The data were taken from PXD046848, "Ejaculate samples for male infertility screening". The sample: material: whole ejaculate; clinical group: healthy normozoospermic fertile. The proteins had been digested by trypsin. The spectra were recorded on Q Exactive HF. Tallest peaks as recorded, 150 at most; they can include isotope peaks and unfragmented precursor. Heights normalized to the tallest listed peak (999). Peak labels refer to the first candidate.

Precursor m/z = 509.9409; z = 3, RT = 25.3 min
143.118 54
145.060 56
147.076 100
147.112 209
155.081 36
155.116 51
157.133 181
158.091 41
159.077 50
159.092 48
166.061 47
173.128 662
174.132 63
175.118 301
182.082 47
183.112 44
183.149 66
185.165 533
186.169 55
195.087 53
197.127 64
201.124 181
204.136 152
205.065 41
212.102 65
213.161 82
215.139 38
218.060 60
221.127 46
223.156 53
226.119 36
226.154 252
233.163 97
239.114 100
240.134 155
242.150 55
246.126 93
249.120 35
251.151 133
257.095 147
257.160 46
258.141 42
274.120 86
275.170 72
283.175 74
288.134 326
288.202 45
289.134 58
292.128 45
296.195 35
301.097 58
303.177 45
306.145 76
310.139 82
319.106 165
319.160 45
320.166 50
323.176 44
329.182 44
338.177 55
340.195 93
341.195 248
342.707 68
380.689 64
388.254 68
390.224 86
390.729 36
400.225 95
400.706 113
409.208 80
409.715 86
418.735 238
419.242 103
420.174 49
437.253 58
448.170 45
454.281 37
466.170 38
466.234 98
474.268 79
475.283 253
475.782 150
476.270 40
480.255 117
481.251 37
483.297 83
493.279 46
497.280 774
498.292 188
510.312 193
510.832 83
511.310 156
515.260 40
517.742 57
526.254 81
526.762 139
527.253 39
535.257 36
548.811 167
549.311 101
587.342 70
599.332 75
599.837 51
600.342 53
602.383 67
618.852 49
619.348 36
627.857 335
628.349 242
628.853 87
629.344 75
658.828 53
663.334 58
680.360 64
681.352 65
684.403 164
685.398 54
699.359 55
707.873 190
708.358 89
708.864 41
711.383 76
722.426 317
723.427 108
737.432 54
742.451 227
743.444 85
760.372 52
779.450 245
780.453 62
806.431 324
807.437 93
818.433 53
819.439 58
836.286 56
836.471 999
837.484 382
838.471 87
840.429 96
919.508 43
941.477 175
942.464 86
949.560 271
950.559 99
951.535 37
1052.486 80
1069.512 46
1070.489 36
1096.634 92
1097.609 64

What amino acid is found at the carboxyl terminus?
Arginine, R.

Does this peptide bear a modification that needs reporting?
Yes, modified as follows: carbamidomethylation on C2.

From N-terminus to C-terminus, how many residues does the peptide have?
Residue count: 14.

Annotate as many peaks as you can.
* 158.09 = y1-NH3+
* 175.12 = y1+
* 212.10 = int. GGP
* 246.13 = a2+
* 274.12 = b2+
* 283.18 = int. GPK
* 288.13 = int. GTF-H2O
* 301.10 = int. C[Carbamidomethyl]GT-H2O
* 303.18 = y2+
* 306.15 = int. GTF
* 319.11 = int. C[Carbamidomethyl]GT
* 340.20 = int. GGPK
* 390.22 = y7++
* 390.73 = y7++ M+1
* 400.23 = y3+
* 418.74 = y8++
* 466.17 = int. C[Carbamidomethyl]GTF
* 475.28 = y9++
* 475.78 = y9++ M+1
* 480.26 = y4-NH3+
* 497.28 = y4+
* 548.81 = y10++
* 549.31 = y10++ M+1
* 599.33 = y11++
* 599.84 = y11++ M+1
* 600.34 = y11++ M+2
* 618.85 = y12-H2O++
* 619.35 = y12-H2O++ M+1
* 627.86 = y12++
* 699.36 = y13-NH3++
* 707.87 = y13++
* 722.43 = y6+
* 723.43 = y6+ M+1
* 779.45 = y7+
* 780.45 = y7+ M+1
* 819.44 = y8-NH3+
* 836.47 = y8+
* 949.56 = y9+
* 950.56 = y9+ M+1
* 1096.63 = y10+

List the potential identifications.
LC[Carbamidomethyl]GTFLGGPKPPQR, high, 99%

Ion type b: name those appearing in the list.
b2.

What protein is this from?
Cathepsin B (CTSB, P07858), residues 58 to 71.

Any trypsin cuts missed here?
None were missed.